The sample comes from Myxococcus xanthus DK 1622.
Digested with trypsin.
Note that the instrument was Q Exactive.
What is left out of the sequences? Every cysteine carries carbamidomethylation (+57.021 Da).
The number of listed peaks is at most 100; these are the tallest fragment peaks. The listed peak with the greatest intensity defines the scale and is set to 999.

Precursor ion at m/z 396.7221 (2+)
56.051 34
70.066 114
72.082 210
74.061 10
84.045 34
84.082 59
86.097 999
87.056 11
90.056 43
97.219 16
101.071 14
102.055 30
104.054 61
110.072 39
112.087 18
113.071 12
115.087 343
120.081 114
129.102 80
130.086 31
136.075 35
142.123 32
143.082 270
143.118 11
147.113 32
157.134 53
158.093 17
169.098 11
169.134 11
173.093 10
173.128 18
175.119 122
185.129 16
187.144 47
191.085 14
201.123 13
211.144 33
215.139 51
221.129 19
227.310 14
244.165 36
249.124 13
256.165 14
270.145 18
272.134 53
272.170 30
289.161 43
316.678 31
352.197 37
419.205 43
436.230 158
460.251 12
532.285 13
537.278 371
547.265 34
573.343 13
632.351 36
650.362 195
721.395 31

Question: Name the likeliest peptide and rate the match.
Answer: {"AALTFNR": "99%"}

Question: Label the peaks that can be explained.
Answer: 74.061 -> immonium T, 86.097 -> immonium L/I, 87.056 -> immonium N, 112.087 -> immonium R-17, 115.087 -> a2, 120.081 -> immonium F, 143.082 -> b2, 157.134 -> internal AL-28, 158.093 -> y1-17, 175.119 -> y1, 185.129 -> internal AL, 187.144 -> internal LT-28, 215.139 -> internal LT, 221.129 -> internal TF-28, 249.124 -> internal TF, 256.165 -> b3, 272.134 -> y2-17, 289.161 -> y2, 316.678 -> y5-18^2+, 352.197 -> y6-18^2+, 419.205 -> y3-17, 436.230 -> y3, 537.278 -> y4, 632.351 -> y5-18, 650.362 -> y5, 721.395 -> y6